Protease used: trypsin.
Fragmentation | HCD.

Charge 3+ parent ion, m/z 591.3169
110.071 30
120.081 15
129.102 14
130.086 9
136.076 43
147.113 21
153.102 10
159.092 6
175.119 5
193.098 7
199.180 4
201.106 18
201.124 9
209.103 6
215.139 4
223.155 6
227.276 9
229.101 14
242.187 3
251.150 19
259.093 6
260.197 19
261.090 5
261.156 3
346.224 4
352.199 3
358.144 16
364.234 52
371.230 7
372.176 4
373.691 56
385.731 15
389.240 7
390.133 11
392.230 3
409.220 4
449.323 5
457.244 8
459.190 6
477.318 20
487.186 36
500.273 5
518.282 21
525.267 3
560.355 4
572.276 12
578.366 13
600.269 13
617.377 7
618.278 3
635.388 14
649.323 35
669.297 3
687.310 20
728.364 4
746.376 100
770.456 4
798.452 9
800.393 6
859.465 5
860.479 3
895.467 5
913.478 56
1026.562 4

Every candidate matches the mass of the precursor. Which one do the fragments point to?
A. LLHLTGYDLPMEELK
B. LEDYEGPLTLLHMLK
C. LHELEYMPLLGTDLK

LLHLTGYDLPMEELK, listed as A.

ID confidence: 99%
Assigned peaks: imm H at 110.071; y1-H2O+ at 129.102; y1-NH3+ at 130.086; imm Y at 136.076; y1+ at 147.113; a2+ at 199.180; int(PM-CO) at 201.106; int(LT) at 215.139; int(LH-CO) at 223.155; int(PM) at 229.101; y2-H2O+ at 242.187; int(LH) at 251.150; int(EE) at 259.093; y2+ at 260.197; int(ME) at 261.090; b3-H2O+ at 346.224; int(HLT) at 352.199; int(PME) at 358.144; b3+ at 364.234; y3-H2O+ at 371.230; int(EEL) at 372.176; y6++ at 373.691; y3+ at 389.240; int(MEE) at 390.133; int(HLTG) at 409.220; a4+ at 449.323; b8++ at 457.244; b4+ at 477.318; int(PMEE) at 487.186; y4-H2O+ at 500.273; y4+ at 518.282; b5-H2O+ at 560.355; b5+ at 578.366; int(PMEEL) at 600.269; b6-H2O+ at 617.377; b6+ at 635.388; y5+ at 649.323; y6-H2O+ at 728.364; y6+ at 746.376; a7+ at 770.456; b7+ at 798.452; y7+ at 859.465; b8-H2O+ at 895.467; b8+ at 913.478; b9+ at 1026.562